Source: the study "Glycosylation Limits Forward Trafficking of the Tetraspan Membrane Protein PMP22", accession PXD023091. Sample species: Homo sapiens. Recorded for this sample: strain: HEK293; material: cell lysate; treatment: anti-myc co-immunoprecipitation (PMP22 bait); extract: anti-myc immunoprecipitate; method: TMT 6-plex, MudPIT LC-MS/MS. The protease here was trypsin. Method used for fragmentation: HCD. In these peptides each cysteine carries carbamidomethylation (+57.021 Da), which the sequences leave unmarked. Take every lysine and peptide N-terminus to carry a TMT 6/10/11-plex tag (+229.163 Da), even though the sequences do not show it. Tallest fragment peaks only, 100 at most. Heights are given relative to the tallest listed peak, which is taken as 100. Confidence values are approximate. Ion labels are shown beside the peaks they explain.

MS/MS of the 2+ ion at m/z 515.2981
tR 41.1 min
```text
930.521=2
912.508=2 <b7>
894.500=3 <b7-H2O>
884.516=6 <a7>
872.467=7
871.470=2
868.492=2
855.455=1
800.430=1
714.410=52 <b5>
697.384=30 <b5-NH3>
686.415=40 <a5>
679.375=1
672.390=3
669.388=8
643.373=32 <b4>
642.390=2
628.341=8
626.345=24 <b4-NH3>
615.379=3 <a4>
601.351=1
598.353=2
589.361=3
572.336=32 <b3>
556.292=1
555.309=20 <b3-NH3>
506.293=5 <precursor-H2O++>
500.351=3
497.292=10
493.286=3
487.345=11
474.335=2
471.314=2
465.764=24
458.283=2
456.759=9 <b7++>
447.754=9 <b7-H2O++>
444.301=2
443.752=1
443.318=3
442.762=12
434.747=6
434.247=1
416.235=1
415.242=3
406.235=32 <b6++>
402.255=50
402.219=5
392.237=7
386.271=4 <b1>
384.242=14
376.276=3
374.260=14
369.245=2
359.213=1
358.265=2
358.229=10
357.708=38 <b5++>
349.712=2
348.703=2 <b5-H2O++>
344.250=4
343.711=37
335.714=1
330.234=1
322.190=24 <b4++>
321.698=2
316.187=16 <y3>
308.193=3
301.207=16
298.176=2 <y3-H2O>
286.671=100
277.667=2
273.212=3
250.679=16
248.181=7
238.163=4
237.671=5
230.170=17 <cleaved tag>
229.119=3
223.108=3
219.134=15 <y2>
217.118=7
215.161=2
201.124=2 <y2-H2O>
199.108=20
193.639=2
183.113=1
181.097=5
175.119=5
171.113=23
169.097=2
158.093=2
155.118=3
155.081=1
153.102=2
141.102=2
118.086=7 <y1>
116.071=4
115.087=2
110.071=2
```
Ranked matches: {"RADAAPTV": "confident"}
Elemental formula: C41[13C]4H77N12[15N]O14; Monoisotopic mass: 1028.5817 Da; Precursor error: -0.1 ppm; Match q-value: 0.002; Neutral mass: 1028.582 Da; Termini: one end was not made by the enzyme; Order not shown by the fragments: A2-D3